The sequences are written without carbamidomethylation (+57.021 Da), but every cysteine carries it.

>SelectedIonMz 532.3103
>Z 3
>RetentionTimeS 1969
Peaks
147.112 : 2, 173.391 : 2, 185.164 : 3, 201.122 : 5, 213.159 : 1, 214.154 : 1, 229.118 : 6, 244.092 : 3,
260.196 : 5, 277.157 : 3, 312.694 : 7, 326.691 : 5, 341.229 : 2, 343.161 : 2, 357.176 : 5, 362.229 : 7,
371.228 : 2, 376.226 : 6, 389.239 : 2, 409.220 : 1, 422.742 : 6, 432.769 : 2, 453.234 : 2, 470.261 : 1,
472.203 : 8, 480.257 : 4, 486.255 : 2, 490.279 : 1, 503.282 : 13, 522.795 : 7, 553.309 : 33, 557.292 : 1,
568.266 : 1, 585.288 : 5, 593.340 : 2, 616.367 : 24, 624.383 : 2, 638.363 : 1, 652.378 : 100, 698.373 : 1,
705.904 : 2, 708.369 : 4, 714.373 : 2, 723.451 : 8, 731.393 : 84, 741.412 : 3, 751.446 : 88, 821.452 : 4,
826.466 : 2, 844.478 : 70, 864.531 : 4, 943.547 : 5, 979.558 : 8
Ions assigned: 147.112 y1 | 260.196 y2 | 389.239 y3 | 503.282 y4 | 616.367 y5 | 731.393 y6 | 844.478 y7 | 422.742 y7++ | 943.547 y8 | 705.904 y12++ | 741.412 y13++ | 341.229 b3 | 553.309 b5 | 277.157 b5++ | 652.378 b6 | 326.691 b6++ | 751.446 b7 | 376.226 b7++ | 864.531 b8 | 432.769 b8++ | 979.558 b9 | 490.279 b9++ | 371.228 y3-H2O | 486.255 y4-NH3 | 714.373 y6-NH3 | 826.466 y7-H2O | 624.383 a6 | 723.451 a7 | 185.164 int. VI-CO | 201.122 int. ID-CO | 213.159 int. VI | 229.118 int. ID | 244.092 int. NE | 343.161 int. DIN | 357.176 int. INE | 472.203 int. DINE
Sequence: LARPDVVIDINELK
Confidence: secure, 99%
Formula: C71H123N19O22 | Explained intensity: 91% | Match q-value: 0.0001 | Measured neutral mass: 1593.909 Da
Probable co-eluting peptide: QLLDIAAYR, charge 2, m/z 531.80; its peaks: 409.220 y3 | 470.261 b4 | 480.257 y4 | 593.340 y5 | 708.369 y6 | 821.452 y7

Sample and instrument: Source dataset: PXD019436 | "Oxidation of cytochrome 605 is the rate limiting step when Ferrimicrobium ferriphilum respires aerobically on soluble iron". Species: Ferrimicrobium acidiphilum DSM 19497. Experimental condition: run type: fraction series; strain: DSM 19497; material: cells; fraction: basic reverse phase fraction 10. Protein digestion was performed with trypsin. Instrument and fragmentation method: Orbitrap Fusion, HCD.